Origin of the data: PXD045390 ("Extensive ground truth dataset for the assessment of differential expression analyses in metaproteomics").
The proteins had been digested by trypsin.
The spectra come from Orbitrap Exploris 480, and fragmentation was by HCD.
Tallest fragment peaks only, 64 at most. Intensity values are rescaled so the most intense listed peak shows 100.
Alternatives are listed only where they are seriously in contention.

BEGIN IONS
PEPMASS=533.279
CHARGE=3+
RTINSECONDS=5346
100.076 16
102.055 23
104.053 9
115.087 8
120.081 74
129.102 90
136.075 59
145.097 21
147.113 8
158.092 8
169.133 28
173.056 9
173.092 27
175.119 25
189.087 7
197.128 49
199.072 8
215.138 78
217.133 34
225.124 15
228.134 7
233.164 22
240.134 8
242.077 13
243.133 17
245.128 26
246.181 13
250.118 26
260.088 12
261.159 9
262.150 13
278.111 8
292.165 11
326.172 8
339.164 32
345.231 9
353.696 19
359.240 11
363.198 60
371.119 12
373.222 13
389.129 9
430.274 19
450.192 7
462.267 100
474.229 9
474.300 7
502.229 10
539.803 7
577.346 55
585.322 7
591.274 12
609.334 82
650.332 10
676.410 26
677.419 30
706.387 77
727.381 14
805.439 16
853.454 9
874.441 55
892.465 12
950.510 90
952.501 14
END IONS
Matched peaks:
175.119: y(1) +R
262.150: y(2) +S
363.198: y(3) +T
462.267: y(4) +V
609.334: y(5) +F
706.387: y(6) +P
353.696: y(6)(2+)
853.454: y(7) +F
950.510: y(8) +P
539.803: y(9)(2+) +K
243.133: b(2) +EL
892.465: b(7)
158.092: y(1)-NH3
245.128: y(2)-NH3
225.124: b(2)-H2O
339.164: b(3)-H2O
502.229: b(4)-H2O
727.381: b(6)-H2O
874.441: b(7)-H2O
102.055: a(1)
215.138: a(2)
189.087: TS internal
228.134: LN internal
250.118: NY-CO internal
278.111: NY internal
292.165: YK internal
373.222: KPF internal
120.081: immonium F
136.075: immonium Y
Matches:
  ELNYKPFPFVTSR: fairly confident, 90%
Theoretical neutral mass: 1596.8300 Da | Share of listed intensity explained: 60% | Protein: Beta-lactamase family protein (RL1885, Q1MI31) | Taxon: Rhizobium johnstonii | Order taken from the database: E1-L2, N3-Y4
Likely co-fragmented peptide: DGSEVFAALR (2+, m/z 532.77): b(2) 173.056, b(3) 260.088, y(3) 359.240, b(4) 389.129, y(4) 430.274, y(5) 577.346, y(6) 676.410